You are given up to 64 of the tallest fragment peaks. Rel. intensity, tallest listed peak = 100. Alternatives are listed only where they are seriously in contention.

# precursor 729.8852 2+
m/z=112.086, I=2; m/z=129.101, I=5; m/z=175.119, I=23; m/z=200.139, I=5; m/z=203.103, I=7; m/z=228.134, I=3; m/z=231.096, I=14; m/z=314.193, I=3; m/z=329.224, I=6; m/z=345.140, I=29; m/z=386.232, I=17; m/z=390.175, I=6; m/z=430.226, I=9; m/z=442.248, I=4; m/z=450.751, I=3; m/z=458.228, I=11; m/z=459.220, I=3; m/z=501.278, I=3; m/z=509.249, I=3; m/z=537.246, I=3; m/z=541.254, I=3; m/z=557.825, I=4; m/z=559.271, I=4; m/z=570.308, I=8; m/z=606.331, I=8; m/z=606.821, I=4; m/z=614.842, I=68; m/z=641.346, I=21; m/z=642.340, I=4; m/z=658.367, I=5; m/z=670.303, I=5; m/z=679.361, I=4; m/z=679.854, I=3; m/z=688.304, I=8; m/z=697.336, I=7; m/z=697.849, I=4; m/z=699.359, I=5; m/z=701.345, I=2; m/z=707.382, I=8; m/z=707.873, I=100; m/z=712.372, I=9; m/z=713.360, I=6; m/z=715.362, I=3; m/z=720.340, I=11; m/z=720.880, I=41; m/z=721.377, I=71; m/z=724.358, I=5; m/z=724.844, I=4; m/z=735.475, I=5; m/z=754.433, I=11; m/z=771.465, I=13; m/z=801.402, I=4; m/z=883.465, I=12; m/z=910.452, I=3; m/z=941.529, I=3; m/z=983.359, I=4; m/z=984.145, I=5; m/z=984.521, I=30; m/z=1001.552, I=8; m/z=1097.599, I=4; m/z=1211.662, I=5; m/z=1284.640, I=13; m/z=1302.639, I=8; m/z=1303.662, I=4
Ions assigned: Imm-R-17 112.086, y1 175.119, internal NI-28 200.139, a2 203.103, internal NI 228.134, b2 231.096, y2-17 314.193, b3 345.140, y6^2 386.232, a4 430.226, y3-17 442.248, y7^2 450.751, b4 458.228, y8^2 501.278, b5-18 541.254, y9^2 557.825, b5 559.271, y4-17 570.308, y10-17^2 606.331, y10^2 614.842, y5-17 641.346, y5 658.367, b6-18 670.303, y11^2 679.361, b6 688.304, prec-18^2 720.880, prec-17^2 721.377, y6-17 754.433, y6 771.465, b7 801.402, y7-17 883.465, y8-17 984.521, y8 1001.552, y9-17 1097.599, y10-17 1211.662, b11 1284.640
ID: TENITEIAQQRR (very high, 99%)
Molecular formula: C59H103N21O22 | Calculated monoisotopic mass: 1457.7587 Da | Intensity explained: 68% | Residues the ladder does not order: A8-R11

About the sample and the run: Sample conditions: run type: standard. Which fragmentation method? HCD. Material: synthetic peptides.